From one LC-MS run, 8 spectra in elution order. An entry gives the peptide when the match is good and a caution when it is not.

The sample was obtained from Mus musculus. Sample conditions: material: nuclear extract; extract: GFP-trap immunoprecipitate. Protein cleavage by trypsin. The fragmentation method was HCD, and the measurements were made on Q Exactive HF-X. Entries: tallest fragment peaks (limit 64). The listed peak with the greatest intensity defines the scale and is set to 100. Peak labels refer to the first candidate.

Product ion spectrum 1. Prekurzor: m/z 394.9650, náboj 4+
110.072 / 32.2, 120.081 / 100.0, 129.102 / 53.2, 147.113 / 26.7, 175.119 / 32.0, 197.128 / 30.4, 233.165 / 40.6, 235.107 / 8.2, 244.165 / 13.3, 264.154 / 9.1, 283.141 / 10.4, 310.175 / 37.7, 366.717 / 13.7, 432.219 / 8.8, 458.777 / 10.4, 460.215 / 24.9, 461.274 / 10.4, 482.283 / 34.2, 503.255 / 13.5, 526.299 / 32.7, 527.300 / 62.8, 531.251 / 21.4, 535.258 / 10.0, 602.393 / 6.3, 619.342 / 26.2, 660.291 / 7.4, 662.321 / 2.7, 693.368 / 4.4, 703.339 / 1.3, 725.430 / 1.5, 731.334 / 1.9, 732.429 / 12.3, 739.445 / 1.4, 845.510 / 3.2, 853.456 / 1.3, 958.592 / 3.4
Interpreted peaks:
* 175.119 = y1
* 482.283 = y4
* 619.342 = y5
* 310.175 = y5²⁺
* 732.429 = y6
* 366.717 = y6²⁺
* 845.510 = y7
* 458.777 = y8²⁺
* 460.215 = b4
* 531.251 = b5
* 660.291 = b6
* 731.334 = b7
* 432.219 = a4
* 503.255 = a5
* 703.339 = a7
* 110.072 = imm. H
Possible peptides:
1) TRDSAEAIIHGLHR with an M+1 precursor, very strong, 99%
Molecular formula: C66H110N24O21
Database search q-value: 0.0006

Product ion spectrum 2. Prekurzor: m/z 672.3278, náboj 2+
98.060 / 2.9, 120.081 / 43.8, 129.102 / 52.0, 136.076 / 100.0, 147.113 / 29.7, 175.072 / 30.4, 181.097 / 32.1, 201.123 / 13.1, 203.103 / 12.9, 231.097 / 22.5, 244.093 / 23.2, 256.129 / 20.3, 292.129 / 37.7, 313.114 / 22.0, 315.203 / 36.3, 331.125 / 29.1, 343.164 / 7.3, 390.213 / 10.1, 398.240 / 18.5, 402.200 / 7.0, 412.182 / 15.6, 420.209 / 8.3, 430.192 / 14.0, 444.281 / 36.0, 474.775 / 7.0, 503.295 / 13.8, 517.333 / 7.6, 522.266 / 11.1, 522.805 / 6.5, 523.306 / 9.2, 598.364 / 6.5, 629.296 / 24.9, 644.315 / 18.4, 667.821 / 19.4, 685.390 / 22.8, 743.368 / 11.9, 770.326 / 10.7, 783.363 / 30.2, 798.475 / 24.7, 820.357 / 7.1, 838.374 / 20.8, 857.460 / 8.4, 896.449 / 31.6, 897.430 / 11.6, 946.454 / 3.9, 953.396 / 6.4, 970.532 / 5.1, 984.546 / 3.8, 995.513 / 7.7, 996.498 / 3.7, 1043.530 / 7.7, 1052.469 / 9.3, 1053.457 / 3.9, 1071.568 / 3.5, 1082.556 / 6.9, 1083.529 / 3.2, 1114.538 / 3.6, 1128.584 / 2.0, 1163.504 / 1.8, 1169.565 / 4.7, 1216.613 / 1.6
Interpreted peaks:
* 147.113 = y1
* 315.203 = y3
* 783.363 = y7
* 896.449 = y8
* 995.513 = y9
* 1082.556 = y10
* 175.072 = b2
* 129.102 = y1-H2O
* 201.123 = y2-NH3
* 398.240 = y4-H3PO4
* 685.390 = y7-H3PO4
* 798.475 = y8-H3PO4
* 244.093 = b3-H2O
* 331.125 = b4-H2O
* 430.192 = b5-H2O
Possible peptides:
1) SSSSVLSSLT(+79.97)PAK, moderate, 75%
2) SSSSVLSS(+79.97)LTPAK, very weak, 15%
3) SSSSVLS(+79.97)SLTPAK, very weak, 5%

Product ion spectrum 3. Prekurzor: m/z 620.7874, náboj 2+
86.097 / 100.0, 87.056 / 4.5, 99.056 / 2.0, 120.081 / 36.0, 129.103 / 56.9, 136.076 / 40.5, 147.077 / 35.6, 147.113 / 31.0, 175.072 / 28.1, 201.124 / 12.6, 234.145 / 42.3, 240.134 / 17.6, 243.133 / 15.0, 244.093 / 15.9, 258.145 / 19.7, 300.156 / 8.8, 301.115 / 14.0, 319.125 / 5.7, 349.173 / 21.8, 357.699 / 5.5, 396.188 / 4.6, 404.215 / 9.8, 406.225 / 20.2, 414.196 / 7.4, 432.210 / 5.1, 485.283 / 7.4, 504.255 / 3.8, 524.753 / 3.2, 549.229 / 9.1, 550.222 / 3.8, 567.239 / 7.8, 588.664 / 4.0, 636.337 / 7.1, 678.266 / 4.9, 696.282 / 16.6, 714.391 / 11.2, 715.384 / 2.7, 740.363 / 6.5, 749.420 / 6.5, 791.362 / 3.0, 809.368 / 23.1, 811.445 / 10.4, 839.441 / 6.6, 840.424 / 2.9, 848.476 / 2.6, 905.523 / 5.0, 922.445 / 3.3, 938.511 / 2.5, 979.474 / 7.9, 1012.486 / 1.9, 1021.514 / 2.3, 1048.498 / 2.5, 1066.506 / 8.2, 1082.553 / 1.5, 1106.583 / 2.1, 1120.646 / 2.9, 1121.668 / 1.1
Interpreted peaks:
* 147.113 = y1
* 234.145 = y2
* 349.173 = y3
* 567.239 = y4
* 696.282 = y5
* 809.368 = y6
* 922.445 = y7
* 979.474 = y8
* 1066.506 = y9
* 175.072 = b2
* 319.125 = b4
* 432.210 = b5
* 129.103 = y1-H2O
* 549.229 = y4-H2O
* 678.266 = y5-H2O
* 791.362 = y6-H2O
* 1048.498 = y9-H2O
* 524.753 = y9-H2O²⁺
* 244.093 = b3-H2O
* 301.115 = b4-H2O
* 414.196 = b5-H2O
* 147.077 = a2
* 404.215 = a5
* 240.134 = internal-SGL-H2O
* 243.133 = internal-LE
* 258.145 = internal-SGL
* 86.097 = imm. L/I
Possible peptides:
1) SSSGLLEW(+31.99)DSK, strong, 90%
Molecular formula: C52H81N13O22
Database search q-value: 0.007

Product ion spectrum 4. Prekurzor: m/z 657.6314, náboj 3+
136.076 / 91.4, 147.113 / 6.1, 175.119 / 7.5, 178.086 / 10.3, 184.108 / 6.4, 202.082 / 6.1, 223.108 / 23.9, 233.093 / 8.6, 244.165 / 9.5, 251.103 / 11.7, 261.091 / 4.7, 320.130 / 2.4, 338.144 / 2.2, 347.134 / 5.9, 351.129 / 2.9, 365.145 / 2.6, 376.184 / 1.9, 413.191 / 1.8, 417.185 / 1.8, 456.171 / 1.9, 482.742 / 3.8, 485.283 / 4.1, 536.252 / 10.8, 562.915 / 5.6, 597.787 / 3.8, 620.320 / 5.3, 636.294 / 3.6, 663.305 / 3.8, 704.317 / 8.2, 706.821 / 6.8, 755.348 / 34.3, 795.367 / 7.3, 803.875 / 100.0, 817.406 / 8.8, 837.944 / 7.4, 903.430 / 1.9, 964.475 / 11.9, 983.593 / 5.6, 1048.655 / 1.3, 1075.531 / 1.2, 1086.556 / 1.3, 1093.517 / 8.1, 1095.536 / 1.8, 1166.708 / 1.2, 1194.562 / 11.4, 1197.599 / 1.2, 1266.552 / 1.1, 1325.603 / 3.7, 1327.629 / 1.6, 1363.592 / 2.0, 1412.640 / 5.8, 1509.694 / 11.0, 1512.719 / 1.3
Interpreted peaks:
* 147.113 = y1
* 1194.562 = y10
* 597.787 = y10²⁺
* 1325.603 = y11
* 663.305 = y11²⁺
* 1412.640 = y12
* 706.821 = y12²⁺
* 1509.694 = y13
* 755.348 = y13²⁺
* 803.875 = y14²⁺
* 536.252 = y14³⁺
* 251.103 = b2
* 365.145 = b3
* 1093.517 = y9-H2O
* 795.367 = y14-NH3²⁺
* 233.093 = b2-H2O
* 347.134 = b3-H2O
* 223.108 = a2
* 202.082 = internal-SN
* 136.076 = imm. Y
Possible peptides:
1) YSNPPSMT(-18.01)EFLCKQCP(+15.99)K, weak, 50%
2) YSNPPSM(+15.99)T(-18.01)EFLCKQCPK, very weak, 35%
3) something else, very weak, 15%

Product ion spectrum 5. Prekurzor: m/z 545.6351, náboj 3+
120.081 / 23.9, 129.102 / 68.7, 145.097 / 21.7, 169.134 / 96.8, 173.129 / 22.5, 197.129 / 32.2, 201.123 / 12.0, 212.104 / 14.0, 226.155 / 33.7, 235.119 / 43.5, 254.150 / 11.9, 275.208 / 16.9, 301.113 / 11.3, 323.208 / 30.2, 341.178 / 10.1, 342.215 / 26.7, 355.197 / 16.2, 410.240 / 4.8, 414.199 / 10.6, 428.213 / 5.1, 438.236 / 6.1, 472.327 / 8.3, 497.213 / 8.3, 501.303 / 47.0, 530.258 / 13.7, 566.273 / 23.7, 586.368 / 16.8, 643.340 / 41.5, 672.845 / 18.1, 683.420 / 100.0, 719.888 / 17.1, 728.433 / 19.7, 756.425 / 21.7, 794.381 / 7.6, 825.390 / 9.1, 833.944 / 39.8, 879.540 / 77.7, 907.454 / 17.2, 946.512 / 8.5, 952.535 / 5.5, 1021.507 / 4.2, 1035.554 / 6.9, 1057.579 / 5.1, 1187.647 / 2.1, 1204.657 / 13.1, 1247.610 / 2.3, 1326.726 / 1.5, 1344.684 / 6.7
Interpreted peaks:
* 275.208 = y2
* 501.303 = y4
* 728.433 = y6
* 1057.579 = y9
* 1204.657 = y10
* 719.888 = y12²⁺
* 197.129 = b2
* 794.381 = b7
* 1021.507 = b9
* 129.102 = y1-H2O
* 169.134 = a2
* 355.197 = internal-PEK
* 497.213 = internal-PHFD
* 120.081 = imm. F
Possible peptides:
1) PVPHFDTINLPEKK, very strong, 99%
Molecular formula: C76H119N19O21
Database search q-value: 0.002

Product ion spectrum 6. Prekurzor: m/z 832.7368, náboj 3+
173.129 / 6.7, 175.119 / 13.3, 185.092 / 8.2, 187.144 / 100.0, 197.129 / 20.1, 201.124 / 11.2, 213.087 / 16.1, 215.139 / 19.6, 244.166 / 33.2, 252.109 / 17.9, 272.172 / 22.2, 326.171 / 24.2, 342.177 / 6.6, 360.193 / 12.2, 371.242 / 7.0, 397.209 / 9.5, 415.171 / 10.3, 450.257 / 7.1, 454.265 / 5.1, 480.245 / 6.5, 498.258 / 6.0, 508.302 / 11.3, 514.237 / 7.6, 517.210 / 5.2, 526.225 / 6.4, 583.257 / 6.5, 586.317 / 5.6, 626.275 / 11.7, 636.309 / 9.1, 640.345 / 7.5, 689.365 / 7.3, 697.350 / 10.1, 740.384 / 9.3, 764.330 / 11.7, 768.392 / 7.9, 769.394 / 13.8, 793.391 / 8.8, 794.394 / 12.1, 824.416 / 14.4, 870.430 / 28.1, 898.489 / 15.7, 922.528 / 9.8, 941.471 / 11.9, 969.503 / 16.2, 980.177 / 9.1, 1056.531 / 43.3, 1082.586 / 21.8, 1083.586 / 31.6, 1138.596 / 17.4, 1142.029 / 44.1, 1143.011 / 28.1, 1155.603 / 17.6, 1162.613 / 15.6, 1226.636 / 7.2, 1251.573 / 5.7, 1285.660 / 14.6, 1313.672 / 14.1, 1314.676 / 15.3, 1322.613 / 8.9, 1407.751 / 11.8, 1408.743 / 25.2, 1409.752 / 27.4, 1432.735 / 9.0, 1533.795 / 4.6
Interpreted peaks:
* 640.345 = y5
* 769.394 = y6
* 870.430 = y7
* 969.503 = y8
* 1056.531 = y9
* 1155.603 = y10
* 1226.636 = y11
* 1313.672 = y12
* 252.109 = b2
* 415.171 = b3
* 514.237 = b4
* 764.330 = b6
* 1138.596 = y10-NH3
* 1408.743 = y13-H2O
* 1409.752 = y13-NH3
* 583.257 = b5-H2O
* 526.225 = b9-H2O²⁺
* 626.275 = b11-H2O²⁺
* 1314.676 = y12 13C
Possible peptides:
1) NHYVSYMSSLSAVSVTEDQLHK with an M+1 precursor, very strong, 99%
Molecular formula: C108H167N29O37S
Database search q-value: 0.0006

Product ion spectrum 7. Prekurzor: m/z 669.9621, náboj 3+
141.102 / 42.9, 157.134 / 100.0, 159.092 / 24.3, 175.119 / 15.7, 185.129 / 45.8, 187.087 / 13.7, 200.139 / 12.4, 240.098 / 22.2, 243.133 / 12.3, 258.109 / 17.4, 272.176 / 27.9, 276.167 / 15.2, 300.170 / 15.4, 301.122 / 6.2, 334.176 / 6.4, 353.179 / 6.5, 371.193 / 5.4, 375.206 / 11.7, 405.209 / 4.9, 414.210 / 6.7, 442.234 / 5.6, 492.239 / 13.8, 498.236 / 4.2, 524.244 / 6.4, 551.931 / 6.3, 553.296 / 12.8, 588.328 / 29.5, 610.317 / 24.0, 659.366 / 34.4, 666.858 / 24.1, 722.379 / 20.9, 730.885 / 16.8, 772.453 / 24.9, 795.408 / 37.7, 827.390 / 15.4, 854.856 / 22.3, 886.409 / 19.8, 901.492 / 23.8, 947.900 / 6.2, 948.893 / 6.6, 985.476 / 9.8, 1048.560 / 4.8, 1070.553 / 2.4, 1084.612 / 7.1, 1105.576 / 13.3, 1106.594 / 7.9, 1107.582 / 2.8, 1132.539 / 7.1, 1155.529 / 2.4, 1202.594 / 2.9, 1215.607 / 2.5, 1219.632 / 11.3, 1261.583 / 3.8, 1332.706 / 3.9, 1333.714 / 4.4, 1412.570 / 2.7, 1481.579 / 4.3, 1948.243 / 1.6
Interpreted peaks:
* 175.119 = y1
* 276.167 = y2
* 405.209 = y3
* 492.239 = y4
* 1481.579 = y13
* 854.856 = y15²⁺
* 947.900 = y16²⁺
* 300.170 = b2
* 414.210 = b3
* 272.176 = a2
* 159.092 = imm. W
Possible peptides:
1) LWNLCPDNM(+15.99)E(-18.01)ACKSETR, weak, 45%
2) LWNLCPD(-18.01)NM(+15.99)EACKSETR, weak, 40%
3) something else, very weak, 15%

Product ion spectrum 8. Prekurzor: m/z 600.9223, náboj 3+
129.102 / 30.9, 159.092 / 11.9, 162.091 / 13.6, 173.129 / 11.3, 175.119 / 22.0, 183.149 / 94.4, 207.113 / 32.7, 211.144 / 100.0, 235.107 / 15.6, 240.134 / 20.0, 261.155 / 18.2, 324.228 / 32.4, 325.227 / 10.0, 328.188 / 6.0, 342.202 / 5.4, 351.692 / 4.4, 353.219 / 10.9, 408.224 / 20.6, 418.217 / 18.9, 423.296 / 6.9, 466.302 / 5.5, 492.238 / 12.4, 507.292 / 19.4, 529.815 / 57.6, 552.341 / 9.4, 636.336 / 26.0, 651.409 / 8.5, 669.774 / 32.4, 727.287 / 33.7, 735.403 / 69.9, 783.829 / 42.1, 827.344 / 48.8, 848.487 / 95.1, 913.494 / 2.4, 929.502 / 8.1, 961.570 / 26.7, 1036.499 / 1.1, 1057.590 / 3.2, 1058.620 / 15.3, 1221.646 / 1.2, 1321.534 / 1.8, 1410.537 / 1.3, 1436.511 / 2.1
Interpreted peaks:
* 175.119 = y1
* 351.692 = y5²⁺
* 669.774 = y11²⁺
* 727.287 = y12²⁺
* 783.829 = y13²⁺
* 827.344 = y14²⁺
* 235.107 = b2
* 207.113 = a2
Possible peptides:
1) FSLDCPSCDMM(+15.99)E(-18.01)LRR, very weak, 20%
2) FSLDCPSCDM(+15.99)ME(-18.01)LRR, very weak, 5%
3) FSLDCPS(-18.01)CDMM(+15.99)ELRR, very weak, 5%
4) something else, moderate, 70%